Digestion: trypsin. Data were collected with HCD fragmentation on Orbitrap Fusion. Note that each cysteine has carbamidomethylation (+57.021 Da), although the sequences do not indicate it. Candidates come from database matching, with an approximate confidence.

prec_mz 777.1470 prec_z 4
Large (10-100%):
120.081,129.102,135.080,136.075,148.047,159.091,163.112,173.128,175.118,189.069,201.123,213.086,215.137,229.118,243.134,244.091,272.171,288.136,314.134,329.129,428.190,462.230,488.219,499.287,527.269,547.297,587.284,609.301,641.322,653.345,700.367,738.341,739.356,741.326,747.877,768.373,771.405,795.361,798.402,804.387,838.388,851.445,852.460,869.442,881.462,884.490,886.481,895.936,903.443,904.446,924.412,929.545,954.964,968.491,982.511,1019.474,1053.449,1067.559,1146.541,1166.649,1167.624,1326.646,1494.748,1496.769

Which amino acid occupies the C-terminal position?
R = arginine.

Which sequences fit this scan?
MGVEAVIALLEATPDTPACVVSLN[Deamidated]GNHAVR, 0.99

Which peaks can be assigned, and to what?
internal-SL-CO (173.128), y1 (175.118), b2 (189.069), internal-SL (201.123), internal-PD (213.086), internal-LE-CO (215.137), internal-VE (229.118), internal-LE (243.134), b3 (288.136), internal-TPD (314.134), internal-PAC (329.129), b5 (488.219), b6 (587.284), y6 (653.345), b7 (700.367), y14-NH3²⁺ (739.356), y14²⁺ (747.877), y7 (768.373), b8 (771.405), y15²⁺ (798.402), y8 (881.462), b9 (884.490), y17-NH3²⁺ (895.936), y17²⁺ (904.446), y18²⁺ (954.964), y9 (968.491), y10 (1067.559), y12 (1326.646), y14 (1494.748)